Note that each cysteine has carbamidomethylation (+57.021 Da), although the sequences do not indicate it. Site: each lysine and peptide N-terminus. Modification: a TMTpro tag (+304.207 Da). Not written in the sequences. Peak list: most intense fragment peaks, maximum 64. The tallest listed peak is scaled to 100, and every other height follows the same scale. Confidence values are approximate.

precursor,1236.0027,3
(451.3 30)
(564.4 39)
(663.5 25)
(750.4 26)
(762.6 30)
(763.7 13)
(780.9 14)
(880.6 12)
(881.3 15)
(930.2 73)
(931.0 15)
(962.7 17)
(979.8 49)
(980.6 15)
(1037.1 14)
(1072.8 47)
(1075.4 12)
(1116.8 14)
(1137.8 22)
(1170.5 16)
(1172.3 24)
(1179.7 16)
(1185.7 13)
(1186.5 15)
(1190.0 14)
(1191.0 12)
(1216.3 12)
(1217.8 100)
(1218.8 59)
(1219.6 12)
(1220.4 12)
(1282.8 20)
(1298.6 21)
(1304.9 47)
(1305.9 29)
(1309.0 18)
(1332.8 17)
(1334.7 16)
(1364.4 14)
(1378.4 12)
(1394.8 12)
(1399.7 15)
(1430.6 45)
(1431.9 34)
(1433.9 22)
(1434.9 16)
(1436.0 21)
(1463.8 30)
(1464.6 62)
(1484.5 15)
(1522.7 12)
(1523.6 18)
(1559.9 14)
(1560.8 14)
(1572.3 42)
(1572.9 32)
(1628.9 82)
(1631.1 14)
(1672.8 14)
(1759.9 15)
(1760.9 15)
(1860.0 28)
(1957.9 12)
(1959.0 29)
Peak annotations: y_1 +K 451.3, y_2 +I 564.4, y_3 +V 663.5, y_4 +V 762.6, y_6 +TV 962.7, y_9 +PSA 1217.8, y_10 +S 1304.9, y_11 +E 1433.9, y_24++ 1430.6, b_5 750.4, b_12 1559.9, b_14 +AE 1759.9, b_14++ 880.6, b_15++ +V 930.2, b_16 +V 1957.9, b_16++ 979.8, b_17++ +D 1037.1, b_18++ +A 1072.8, b_27++ 1522.7, b_28++ +V 1572.3, b_26-H2O++ 1463.8, y_4 isotope 763.7, y_9 isotope 1218.8, y_10 isotope 1305.9, y_11 isotope 1434.9, b_12 isotope 1560.8, b_14 isotope 1760.9
Candidates:
1) ASSEAPEELIVEAEVVDAEESPSATVVVIK, probability 99%
Explained intensity: 53%
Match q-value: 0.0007
From protein: Protein MGARP (MGARP, Q8TDB4)
Location: 105-134
Taxon: Homo sapiens
Neutral mass: 3704.986 Da
Stretches of unproven order: A1-A5, E7-E12, A13-E14, P22-A24, T25-V26

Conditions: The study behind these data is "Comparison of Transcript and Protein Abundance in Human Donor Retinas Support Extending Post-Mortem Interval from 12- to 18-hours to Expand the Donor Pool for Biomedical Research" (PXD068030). Sample organism: Homo sapiens. Sample conditions: material: retina (macular punch inferior to fovea); mixed in multiplex: post-mortem interval 12 h and 18 h, 7 donors; fraction: high pH fraction 17% acetonitrile. The sample was digested using trypsin. Instrument: Orbitrap Eclipse, CID. Low-resolution MS/MS; allow 0.5 m/z on fragment masses.